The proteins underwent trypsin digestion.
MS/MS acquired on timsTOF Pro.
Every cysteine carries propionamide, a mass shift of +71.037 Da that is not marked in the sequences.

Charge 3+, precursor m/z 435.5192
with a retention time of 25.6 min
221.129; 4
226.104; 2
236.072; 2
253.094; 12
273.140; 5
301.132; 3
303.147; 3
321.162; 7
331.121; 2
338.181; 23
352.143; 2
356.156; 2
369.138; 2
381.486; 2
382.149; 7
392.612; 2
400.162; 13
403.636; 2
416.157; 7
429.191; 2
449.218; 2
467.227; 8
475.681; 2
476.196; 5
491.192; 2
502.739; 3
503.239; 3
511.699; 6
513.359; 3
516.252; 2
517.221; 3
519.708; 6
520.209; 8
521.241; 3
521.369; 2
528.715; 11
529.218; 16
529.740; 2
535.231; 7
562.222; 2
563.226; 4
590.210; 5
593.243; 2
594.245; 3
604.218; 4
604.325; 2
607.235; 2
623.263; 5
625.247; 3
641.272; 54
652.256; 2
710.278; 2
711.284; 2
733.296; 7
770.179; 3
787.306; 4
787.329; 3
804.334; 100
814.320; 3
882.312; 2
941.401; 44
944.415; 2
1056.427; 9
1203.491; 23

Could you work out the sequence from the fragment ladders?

Precursor m/z = 435.5192, charge = 3+, neutral mass = 1303.536 Da.

y series, read from the C-terminus, starting from water plus a proton (19.018):
y2 338.181: +319.163 = a gap that fits R + Y (order open)
y3 467.227: +129.046 = E
y4 641.272: +174.045 = C(+71.04)
y5 804.334: +163.062 = Y
y6 941.401: +137.067 = H
y7 1056.427: +115.026 = D
y8 1203.491: +147.064 = F
Remainder from the last y ion to MH+: 101.05 = T

That gives TFDHYCE[319.163]; these steps do not settle the rest.

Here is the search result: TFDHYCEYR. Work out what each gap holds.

YR accounts for the 319.163 gap (calc. 319.164).
The whole peptide comes to 1303.529 Da, against 1303.536 measured.

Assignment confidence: very strong
Peak annotations: 221.129 -> a2, 253.094 -> int DH, 301.132 -> int HY, 321.162 -> y2-NH3, 338.181 -> y2, 400.162 -> int FDH, 416.157 -> int DHY, 449.218 -> y3-H2O, 467.227 -> y3, 519.708 -> y7-H2O^2, 520.209 -> y7-NH3^2, 528.715 -> y7^2, 563.226 -> int FDHY, 593.243 -> y8-H2O^2, 604.218 -> int HYCE, 623.263 -> y4-H2O, 641.272 -> y4, 787.306 -> y5-NH3, 804.334 -> y5, 941.401 -> y6, 1056.427 -> y7, 1203.491 -> y8